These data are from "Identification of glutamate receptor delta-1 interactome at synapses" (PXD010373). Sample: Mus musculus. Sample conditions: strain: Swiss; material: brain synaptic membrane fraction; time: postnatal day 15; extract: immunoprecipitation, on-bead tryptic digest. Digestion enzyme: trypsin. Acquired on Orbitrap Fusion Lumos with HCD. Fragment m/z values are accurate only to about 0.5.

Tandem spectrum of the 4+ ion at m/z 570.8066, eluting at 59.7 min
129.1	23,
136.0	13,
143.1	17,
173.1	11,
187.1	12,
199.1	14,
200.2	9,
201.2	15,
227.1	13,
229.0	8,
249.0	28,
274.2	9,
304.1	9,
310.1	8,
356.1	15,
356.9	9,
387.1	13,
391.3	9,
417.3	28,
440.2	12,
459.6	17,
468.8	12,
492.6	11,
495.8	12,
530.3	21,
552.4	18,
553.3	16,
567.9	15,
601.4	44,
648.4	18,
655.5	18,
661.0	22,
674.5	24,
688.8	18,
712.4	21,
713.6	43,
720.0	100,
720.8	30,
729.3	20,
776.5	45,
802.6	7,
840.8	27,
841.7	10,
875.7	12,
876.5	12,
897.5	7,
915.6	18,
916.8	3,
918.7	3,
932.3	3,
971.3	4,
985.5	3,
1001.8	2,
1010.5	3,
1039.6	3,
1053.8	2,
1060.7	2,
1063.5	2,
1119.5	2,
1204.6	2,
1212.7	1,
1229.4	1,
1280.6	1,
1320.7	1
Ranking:
  AALSRPDNRAGAEELQALLER: 99%
Elemental formula: C95H162N32O33
Calculated mass: 2279.1982 Da
Backbone bonds with an ion: 8 of 20
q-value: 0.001
Protein's organism: Mus musculus
Observed mass: 2279.197 Da
Order not shown by the fragments: L3-E13, E20-R21
Ion assignments: b2 at 143.1; y2 at 304.1; y3 at 417.3; y4 at 530.3; y5 at 601.4; b13^2+ at 655.5; y6-NH3 at 712.4; y19^3+ at 713.6; b14^2+ at 720.0; y6 at 729.3; b15^2+ at 776.5; b16^2+ at 840.8; b18^2+ at 932.3; y8 at 971.3